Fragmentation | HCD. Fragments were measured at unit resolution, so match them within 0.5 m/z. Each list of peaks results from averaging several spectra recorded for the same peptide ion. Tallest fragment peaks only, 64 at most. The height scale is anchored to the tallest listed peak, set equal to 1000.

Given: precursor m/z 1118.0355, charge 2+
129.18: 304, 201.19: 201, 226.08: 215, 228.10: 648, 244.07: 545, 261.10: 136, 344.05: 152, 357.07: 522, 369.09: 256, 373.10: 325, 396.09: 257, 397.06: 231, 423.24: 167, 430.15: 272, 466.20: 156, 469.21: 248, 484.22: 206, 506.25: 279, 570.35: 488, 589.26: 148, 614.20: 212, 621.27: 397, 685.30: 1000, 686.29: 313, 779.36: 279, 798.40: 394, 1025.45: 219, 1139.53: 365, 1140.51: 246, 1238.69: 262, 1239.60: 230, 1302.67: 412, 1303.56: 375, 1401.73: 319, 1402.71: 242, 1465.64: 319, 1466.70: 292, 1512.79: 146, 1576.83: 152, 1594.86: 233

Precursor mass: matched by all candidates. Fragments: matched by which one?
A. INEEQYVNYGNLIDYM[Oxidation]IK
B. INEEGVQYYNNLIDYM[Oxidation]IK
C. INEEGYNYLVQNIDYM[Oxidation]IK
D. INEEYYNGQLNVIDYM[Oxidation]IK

The answer is INEEGVQYYNNLIDYM[Oxidation]IK, option B. Matches among the b and y ions: 7 for A, 9 for B, 6 for C and 5 for D.

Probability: 0.99
Fragment annotation:
685.30 y(5)
228.10 b(2)
357.07 b(3)
570.35 y(4)
1302.67 y(10)
798.40 y(6)
1303.56 y(10) 13C
1139.53 y(9)
1465.64 y(11)
686.29 y(5) 13C
129.18 y(1)-H2O
1466.70 y(11) 13C
469.21 b(4)-NH3
1140.51 y(9) 13C
1025.45 y(8)
614.20 a(6)